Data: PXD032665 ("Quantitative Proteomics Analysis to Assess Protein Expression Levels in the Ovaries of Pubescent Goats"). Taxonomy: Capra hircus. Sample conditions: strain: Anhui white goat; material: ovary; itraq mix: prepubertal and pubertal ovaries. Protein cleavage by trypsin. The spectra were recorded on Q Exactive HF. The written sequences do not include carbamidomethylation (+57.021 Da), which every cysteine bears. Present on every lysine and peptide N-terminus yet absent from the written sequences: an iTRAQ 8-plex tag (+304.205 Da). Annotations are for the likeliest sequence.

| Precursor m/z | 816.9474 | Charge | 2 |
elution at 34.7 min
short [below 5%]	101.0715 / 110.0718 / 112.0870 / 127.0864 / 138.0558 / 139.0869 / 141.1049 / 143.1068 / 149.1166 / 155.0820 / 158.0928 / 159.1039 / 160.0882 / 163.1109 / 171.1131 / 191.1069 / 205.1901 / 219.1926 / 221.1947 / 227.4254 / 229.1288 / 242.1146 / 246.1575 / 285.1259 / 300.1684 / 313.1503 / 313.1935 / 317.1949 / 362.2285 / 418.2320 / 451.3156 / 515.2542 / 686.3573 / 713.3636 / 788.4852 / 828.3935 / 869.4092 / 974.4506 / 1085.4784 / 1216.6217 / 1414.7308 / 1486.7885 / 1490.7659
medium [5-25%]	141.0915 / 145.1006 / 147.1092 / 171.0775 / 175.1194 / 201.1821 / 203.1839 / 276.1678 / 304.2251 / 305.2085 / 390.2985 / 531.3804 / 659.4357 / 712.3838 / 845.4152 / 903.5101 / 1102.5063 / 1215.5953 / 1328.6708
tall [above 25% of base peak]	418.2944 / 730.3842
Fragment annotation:
y_1 +R: 175.1194
y_2 +A: 246.1575
y_3 +A: 317.1949
y_7: 730.3842
y_8 +D: 845.4152
y_9 +E: 974.4506
y_10 +Q: 1102.5063
y_11 +L: 1215.5953
b_1 +I: 418.2944
b_2 +L: 531.3804
b_3 +Q: 659.4357
b_4 +E: 788.4852
b_5 +D: 903.5101
y_1-NH3: 158.0928
y_2-NH3: 229.1288
y_3-NH3: 300.1684
y_5-NH3: 515.2542
y_7-H2O: 712.3838
y_7-NH3: 713.3636
y_8-NH3: 828.3935
y_10-NH3: 1085.4784
a_1: 390.2985
internal PTN: 313.1503
immonium Q: 101.0715
immonium R-NH3: 112.0870
Best candidate: ILQEDPTNTAAR (99%)
Elemental formula: C62[13C]7H117N20[15N]O24; Calculated monoisotopic mass: 1631.8786 Da; Intensity explained: 58%; Cleavages seen: 8 of 11; Order not fixed by the main ion series: P6-T9